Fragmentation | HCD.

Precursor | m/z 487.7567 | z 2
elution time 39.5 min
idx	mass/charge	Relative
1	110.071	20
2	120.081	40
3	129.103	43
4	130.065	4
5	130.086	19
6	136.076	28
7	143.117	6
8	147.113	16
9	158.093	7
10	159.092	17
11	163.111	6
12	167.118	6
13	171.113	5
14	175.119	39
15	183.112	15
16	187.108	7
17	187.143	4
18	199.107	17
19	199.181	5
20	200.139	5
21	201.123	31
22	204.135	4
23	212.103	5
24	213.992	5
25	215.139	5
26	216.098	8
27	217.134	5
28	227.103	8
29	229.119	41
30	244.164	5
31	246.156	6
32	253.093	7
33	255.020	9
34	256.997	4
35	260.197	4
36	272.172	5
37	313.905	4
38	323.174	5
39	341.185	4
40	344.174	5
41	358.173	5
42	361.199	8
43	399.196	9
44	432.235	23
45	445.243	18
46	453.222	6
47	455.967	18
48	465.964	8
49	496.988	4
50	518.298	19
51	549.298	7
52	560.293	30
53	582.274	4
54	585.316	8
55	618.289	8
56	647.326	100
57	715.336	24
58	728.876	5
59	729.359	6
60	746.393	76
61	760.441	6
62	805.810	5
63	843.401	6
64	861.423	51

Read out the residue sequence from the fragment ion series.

The neutral mass of the precursor (m/z 487.7567, 2+) is 973.499 Da.

y series, C-terminal residue first, counted from water plus a proton (19.018):
y1 175.119: +156.101 = R
y2 361.199: +186.080 = W
y3 432.235: +71.036 = A
y4 560.293: +128.058 = Q
y5 647.326: +87.033 = S
y6 746.393: +99.067 = V
y7 861.423: +115.030 = a mass that would fit D
What is left from the last y ion to MH+: 113.08 = L/I

Together the steps give L[gap 115.030]VSQAWR, with each open stretch written as its mass. Any L could be I.

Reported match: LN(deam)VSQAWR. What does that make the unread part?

N(deam) accounts for the 115.030 gap (calc. 115.027).
Its calculated mass is 973.498 Da, and the precursor gives 973.499.

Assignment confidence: very strong, 99%
Identified fragments: y1-17 = 158.093, W immonium = 159.092, y1 = 175.119, internal VS = 187.108, a2 = 201.123, internal SQ = 216.098, b2 = 229.119, y2-17 = 344.174, y2 = 361.199, y3 = 432.235, y4 = 560.293, y5 = 647.326, y6 = 746.393, y7 = 861.423